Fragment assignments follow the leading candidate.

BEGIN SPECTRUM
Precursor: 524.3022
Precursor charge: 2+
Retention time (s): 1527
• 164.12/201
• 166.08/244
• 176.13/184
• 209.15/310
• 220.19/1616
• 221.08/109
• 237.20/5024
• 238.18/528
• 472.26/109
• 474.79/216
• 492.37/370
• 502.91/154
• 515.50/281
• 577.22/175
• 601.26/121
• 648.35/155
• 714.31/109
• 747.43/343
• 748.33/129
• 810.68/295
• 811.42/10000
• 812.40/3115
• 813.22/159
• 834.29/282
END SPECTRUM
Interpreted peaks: 811.42 y7; 474.79 y8^2 +H; 237.20 b2 +VH; 220.19 b2-17; 209.15 a2; 515.50 precursor-18^2; 812.40 y7 M+1
First choice: VHPISTM[Oxidation]IK[Label:13C(6)] (confident, 98%)
Modified residues: oxidation on M7 and a heavy SILAC label on K9 | Mass error: +0.8 ppm | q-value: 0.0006 | Organism: Mus musculus | Observed mass: 1046.590 Da | Order not fixed by the main ion series: P3-K9

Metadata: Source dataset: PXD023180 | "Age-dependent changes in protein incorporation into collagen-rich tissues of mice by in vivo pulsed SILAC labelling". The sample comes from Mus musculus. Conditions of this sample: treatment: pulsed SILAC heavy lysine diet. enzyme=trypsin. The fragments were produced by CID. MS2 resolution: low (0.5 m/z tolerance).